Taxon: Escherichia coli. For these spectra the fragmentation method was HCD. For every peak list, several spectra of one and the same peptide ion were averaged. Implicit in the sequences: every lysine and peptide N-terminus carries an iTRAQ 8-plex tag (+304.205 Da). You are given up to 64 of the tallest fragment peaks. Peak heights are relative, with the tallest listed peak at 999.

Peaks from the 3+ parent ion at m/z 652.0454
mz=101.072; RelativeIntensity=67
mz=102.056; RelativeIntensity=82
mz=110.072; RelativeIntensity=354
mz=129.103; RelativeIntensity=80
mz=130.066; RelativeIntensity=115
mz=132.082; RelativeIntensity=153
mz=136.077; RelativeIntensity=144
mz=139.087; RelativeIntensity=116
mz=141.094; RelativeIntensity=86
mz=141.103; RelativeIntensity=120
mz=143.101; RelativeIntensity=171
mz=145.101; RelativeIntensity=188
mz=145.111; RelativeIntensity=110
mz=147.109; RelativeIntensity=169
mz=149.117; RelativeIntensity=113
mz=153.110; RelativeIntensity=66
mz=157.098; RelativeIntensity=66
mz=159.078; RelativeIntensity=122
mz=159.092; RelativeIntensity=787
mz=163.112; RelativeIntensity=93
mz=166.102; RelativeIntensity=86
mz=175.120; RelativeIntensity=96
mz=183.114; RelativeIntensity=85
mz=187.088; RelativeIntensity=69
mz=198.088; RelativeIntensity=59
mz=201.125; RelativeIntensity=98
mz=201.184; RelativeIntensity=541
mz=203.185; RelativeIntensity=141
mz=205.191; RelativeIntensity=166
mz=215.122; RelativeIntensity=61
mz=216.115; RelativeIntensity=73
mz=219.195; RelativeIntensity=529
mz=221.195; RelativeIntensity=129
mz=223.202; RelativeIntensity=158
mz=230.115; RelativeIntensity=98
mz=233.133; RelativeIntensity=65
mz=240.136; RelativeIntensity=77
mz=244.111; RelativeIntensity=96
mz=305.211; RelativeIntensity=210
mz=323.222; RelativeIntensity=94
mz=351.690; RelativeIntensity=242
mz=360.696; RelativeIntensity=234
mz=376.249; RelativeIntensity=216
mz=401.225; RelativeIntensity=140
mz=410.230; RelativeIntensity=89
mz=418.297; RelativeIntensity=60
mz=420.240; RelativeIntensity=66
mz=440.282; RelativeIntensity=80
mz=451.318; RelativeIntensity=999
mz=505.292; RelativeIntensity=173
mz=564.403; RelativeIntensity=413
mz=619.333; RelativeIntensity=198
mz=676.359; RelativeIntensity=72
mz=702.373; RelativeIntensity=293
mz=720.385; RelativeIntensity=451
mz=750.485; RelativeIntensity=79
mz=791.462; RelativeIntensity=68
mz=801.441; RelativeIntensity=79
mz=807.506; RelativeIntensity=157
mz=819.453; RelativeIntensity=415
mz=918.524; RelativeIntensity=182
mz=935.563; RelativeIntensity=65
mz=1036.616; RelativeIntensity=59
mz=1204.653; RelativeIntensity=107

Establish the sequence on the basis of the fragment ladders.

A precursor at m/z 652.0454 with charge 3+ means a neutral mass of 1953.114 Da.

y series, read from the C-terminus, beginning at water plus a proton (19.018):
y1 451.318: +432.300 = K(+304.21)
y2 564.403: +113.085 = L/I
y3 750.485: +186.082 = W
y4 807.506: +57.021 = G
y? 935.563: +128.057 = a gap consistent with Q, or A + G
y? 1036.616: +101.053 = T
From the final y ion to the whole peptide (MH+): 917.51 = an unresolved gap

The b-ion series, read from the N-terminus, with a start of 1.007 (one proton):
b1 376.249: +375.242 = A with the terminal +304.21
b2 505.292: +129.043 = E
b3 619.333: +114.041 = N
b4 720.385: +101.052 = T
b5 819.453: +99.068 = V
b6 918.524: +99.071 = V
b? 1204.653: +286.129 = an unresolved gap
Last b ion to MH+ minus water: 731.46 = an unresolved gap

Partial sequence: AENTVVT{128.057}GWLK. Any L could be I.

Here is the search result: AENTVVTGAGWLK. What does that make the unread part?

128.057: GA, 128.059 by calculation
Peptide mass: 1953.114 Da (calculated).

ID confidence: near certain, 99%
Annotated peaks: 102.056 (Imm-E) | 159.078 (int. TG) | 159.092 (Imm-W) | 183.114 (int. TV-H2O) | 201.125 (int. TV) | 216.115 (int. GW-CO) | 230.115 (int. TGA) | 244.111 (int. GW) | 305.211 (intact tag) | 376.249 (b1) | 451.318 (y1) | 505.292 (b2) | 564.403 (y2) | 619.333 (b3) | 702.373 (b4-H2O) | 720.385 (b4) | 750.485 (y3) | 791.462 (a5) | 801.441 (b5-H2O) | 807.506 (y4) | 819.453 (b5) | 918.524 (b6) | 935.563 (y6) | 1036.616 (y7) | 1204.653 (b10)